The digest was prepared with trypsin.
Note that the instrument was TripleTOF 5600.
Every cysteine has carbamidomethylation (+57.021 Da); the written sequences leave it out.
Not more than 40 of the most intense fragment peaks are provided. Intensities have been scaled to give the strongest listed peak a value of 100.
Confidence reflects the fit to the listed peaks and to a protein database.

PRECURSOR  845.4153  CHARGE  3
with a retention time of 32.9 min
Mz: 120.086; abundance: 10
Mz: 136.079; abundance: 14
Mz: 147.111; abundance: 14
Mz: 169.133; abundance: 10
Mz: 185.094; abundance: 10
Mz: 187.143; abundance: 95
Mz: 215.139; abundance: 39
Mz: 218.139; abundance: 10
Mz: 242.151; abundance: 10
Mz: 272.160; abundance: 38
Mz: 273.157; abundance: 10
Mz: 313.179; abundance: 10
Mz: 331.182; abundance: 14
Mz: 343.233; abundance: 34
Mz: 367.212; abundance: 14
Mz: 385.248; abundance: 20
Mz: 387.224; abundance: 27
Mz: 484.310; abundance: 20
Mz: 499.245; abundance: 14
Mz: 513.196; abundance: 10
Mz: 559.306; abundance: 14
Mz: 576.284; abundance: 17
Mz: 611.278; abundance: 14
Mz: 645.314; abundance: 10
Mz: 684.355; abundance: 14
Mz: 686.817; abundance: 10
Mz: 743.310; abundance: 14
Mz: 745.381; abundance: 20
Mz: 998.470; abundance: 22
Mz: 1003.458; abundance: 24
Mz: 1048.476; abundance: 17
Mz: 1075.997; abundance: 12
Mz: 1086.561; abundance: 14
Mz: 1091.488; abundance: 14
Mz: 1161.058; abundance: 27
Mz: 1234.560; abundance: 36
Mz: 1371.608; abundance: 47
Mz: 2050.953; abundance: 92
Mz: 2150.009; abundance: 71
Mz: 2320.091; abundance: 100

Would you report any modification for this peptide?
No, none to report.

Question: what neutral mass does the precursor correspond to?
Result 2533.224 Da; calc: (m/z − 1.00728) × 3.

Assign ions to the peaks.
y1 = 147.11, y3 = 343.23, y5 = 559.31, y7 = 745.38, y10 = 1048.48, y11 = 1234.56, y12 = 1371.61, y18 = 2050.95, y19 = 2150.01, y21 = 2320.09, b2 = 215.14, b3 = 272.16, b4 = 385.25, b5 = 484.31, a2 = 187.14, imm. Y = 136.08

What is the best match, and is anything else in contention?
TLGLVTQTSVYHWSTDGESEPVK - 99%

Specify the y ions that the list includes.
y1, y3, y5, y7, y10, y11, y12, y18, y19 and y21.

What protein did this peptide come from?
Clathrin heavy chain (E6C27_scaffold43052G001840, A0A5A7UJ54), residues 124 to 146.

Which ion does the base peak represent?
At m/z 2320.091: y21, corresponding to the last 21 residues (GLVTQTSVYHWSTDGESEPVK), charge 1+.